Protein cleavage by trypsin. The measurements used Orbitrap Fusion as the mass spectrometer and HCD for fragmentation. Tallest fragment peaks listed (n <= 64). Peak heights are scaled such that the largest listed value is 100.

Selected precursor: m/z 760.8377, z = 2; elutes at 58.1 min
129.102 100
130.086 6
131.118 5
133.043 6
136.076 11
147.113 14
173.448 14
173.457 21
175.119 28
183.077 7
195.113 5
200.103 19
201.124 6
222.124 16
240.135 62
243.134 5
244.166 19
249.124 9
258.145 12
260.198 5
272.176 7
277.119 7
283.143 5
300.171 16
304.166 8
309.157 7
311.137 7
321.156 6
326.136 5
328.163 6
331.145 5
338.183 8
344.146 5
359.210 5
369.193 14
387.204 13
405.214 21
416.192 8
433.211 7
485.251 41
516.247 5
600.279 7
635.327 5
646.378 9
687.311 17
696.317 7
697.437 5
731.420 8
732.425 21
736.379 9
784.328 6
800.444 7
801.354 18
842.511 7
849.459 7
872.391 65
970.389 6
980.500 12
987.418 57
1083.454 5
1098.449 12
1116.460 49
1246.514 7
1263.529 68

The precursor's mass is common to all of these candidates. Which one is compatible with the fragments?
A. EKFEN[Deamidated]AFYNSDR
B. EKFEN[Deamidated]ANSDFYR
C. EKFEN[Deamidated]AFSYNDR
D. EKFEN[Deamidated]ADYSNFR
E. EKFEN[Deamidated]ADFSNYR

It is B, EKFEN[Deamidated]ANSDFYR.

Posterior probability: 0.99
Labelled peaks:
  136.08 immonium Y
  175.12 y1
  240.14 b2-18
  249.12 internal-FE-28
  258.15 b2
  277.12 internal-FE
  283.14 internal-FY-28
  311.14 internal-FY
  321.16 y2-17
  338.18 y2
  387.20 b3-18
  405.21 b3
  485.25 y3
  516.25 b4-18
  600.28 y4
  687.31 y5
  696.32 y11(2+)
  784.33 y6-17
  801.35 y6
  872.39 y7
  970.39 y8-17
  987.42 y8
  1098.45 y9-18
  1116.46 y9
  1246.51 y10-17
  1263.53 y10